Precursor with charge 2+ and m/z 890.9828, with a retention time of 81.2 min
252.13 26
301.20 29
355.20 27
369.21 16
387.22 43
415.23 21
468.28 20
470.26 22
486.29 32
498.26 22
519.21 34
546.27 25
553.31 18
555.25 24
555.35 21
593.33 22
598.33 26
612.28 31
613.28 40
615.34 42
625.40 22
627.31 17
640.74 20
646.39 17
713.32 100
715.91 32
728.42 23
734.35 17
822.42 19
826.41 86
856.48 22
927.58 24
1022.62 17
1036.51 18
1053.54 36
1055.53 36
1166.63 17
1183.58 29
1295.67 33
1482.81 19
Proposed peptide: VLSSVELQVLTGSC[Propionamide]FK (confident)
Cleavages seen: 9 of 15; Protein: Active breakpoint cluster region-related protein (ABR, Q12979); Location: 466-481; Taxon: Homo sapiens
Identified fragments: {"y4": 555.25, "y5": 612.28, "y6": 713.32, "y7": 826.41, "y9": 1053.54, "y10": 1166.63, "y11": 1295.67, "b4": 387.22, "b5": 486.29, "b6": 615.34, "b7": 728.42, "b8": 856.48, "y9-NH3": 1036.51, "b4-H2O": 369.21, "b5-H2O": 468.28, "internal-VELQ": 470.26}

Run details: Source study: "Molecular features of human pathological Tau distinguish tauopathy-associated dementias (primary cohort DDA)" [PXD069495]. The material is from Homo sapiens. Conditions of this sample: material: cerebral cortex; clinical group: chronic traumatic encephalopathy; extract: sarkosyl-insoluble fraction. Cleavage enzyme: trypsin. Which instrument? timsTOF Pro.